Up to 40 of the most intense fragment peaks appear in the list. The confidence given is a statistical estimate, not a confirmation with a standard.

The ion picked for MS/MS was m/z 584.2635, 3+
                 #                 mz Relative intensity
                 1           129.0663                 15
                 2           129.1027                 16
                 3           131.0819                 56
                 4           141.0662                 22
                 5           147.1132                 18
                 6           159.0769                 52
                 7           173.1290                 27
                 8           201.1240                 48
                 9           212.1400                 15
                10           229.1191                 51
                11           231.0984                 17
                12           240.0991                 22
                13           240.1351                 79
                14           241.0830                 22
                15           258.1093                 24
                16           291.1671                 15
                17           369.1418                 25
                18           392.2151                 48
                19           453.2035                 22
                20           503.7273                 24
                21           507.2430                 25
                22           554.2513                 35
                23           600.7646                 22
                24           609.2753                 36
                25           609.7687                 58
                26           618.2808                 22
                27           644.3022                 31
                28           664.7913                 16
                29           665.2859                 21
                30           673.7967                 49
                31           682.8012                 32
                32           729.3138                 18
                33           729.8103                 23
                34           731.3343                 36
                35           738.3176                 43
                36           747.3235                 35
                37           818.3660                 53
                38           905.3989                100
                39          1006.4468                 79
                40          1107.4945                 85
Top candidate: GTVEEQTTSSSHDTGSK - 0.99
Modified residues: none
Chemical formula: C68H111N21O33
Monoisotopic mass: 1749.7653 Da
Share of listed intensity explained: 81%
Bonds covered: 14 of 16
Peaks accounted for:
ion	m/z
y1-H2O	129.1027
a2	131.0819
b2-H2O	141.0662
y1	147.1132
b2	159.0769
int TV-CO	173.1290
int TV	201.1240
int VE	229.1191
int EQ-H2O	240.0991
b3-H2O	240.1351
int EQ	258.1093
y3	291.1671
y4	392.2151
y9++	453.2035
y10++	503.7273
y5	507.2430
y11++	554.2513
y12-H2O++	609.2753
y12-NH3++	609.7687
y12++	618.2808
y6	644.3022
y13-H2O++	673.7967
y13++	682.8012
y7	731.3343
y14-H2O++	738.3176
y14++	747.3235
y8	818.3660
y9	905.3989
y10	1006.4468

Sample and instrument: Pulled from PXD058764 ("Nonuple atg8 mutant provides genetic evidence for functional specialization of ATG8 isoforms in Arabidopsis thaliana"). Sample species: Arabidopsis thaliana. Sample conditions: strain: Col-0; material: seedlings, 7-day-old; extract: streptavidin pull-down of biotinylated proteins, on-bead trypsin digest. The peptides result from digestion with trypsin. The instrument was Orbitrap Exploris 480, and the fragmentation method was HCD.